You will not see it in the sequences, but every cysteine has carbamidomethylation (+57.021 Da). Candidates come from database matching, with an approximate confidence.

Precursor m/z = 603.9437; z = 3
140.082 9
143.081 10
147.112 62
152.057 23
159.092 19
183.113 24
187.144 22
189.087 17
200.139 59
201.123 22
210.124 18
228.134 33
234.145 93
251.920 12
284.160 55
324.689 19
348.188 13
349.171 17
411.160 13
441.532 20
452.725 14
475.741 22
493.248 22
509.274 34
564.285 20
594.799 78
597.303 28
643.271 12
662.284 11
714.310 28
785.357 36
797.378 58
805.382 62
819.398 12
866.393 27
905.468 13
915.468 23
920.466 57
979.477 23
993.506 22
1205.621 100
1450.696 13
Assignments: 147.112: y1, 234.145: y2, 349.171: y3, 643.271: y5, 714.310: y6, 201.123: b2, 797.378: b8, 183.113: b2-18, 411.160: int(HSAD)
First choice: VTSVHSADPMAAYMN[Deamidated]SK
Probability correct: 98%
Mass error: +1.1 ppm | Bonds covered: 7 of 16 | Protein: Pre-mRNA-splicing factor SLU7 (sluh-7, Q21278) | Position in protein: 624-640 | Species: Caenorhabditis elegans | Measured neutral mass: 1808.809 Da | Stretches of unproven order: V1-T2, S3-D8, P9-A11, Y13-M14

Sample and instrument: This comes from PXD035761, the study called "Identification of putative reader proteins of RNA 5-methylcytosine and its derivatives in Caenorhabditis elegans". Derived from Caenorhabditis elegans. Conditions of this sample: material: whole worm lysate, RNA bait pulldown; time: gravid adult; medium: NGM plates with E. coli HB101. Protease used: trypsin. These spectra were measured on Q Exactive. Where isotope peaks gave a fragment's charge, it was converted to its singly charged m/z.